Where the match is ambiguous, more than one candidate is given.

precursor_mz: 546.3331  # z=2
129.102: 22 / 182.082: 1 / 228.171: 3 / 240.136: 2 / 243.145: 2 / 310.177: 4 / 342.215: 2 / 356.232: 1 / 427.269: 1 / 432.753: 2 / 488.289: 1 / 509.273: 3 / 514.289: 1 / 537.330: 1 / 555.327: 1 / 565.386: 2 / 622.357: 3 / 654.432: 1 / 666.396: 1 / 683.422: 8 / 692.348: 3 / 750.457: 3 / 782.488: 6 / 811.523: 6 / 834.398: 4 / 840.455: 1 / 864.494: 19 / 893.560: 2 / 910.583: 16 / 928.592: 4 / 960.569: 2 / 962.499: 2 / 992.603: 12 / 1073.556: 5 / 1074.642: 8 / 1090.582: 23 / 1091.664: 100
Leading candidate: VKNKLAQKY
Certainty: 0.99
Modifications: none
Elemental formula: C50H86N14O13
Calculated monoisotopic mass: 1090.6499 Da
Mass error: +1.6 ppm
Intensity explained: 66%
Source protein: Calponin-1 (CNN1, P51911)
Observed mass: 1090.652 Da
Explained peaks: y1 at 182.082; y2 at 310.177; y4 at 509.273; y5 at 622.357; y6 at 750.457; y7 at 864.494; y7++ at 432.753; y8 at 992.603; b2 at 228.171; b3 at 342.215; b6 at 654.432; b7 at 782.488; b8 at 910.583; y8-NH3++ at 488.289; b5-H2O at 565.386; b8-NH3 at 893.560; p-H2O++ at 537.330; p at 1091.664; int. NKL at 356.232; int. NKLA at 427.269

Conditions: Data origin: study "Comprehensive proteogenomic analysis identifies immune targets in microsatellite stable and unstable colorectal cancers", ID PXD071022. The sample was obtained from Homo sapiens. Experimental condition: material: primary tumor tissue (colon); clinical group: colorectal adenocarcinoma; extract: HLA class I peptides (W6/32 immunoprecipitation). The samples were not digested with a protease. Instrument of acquisition: Orbitrap Ascend.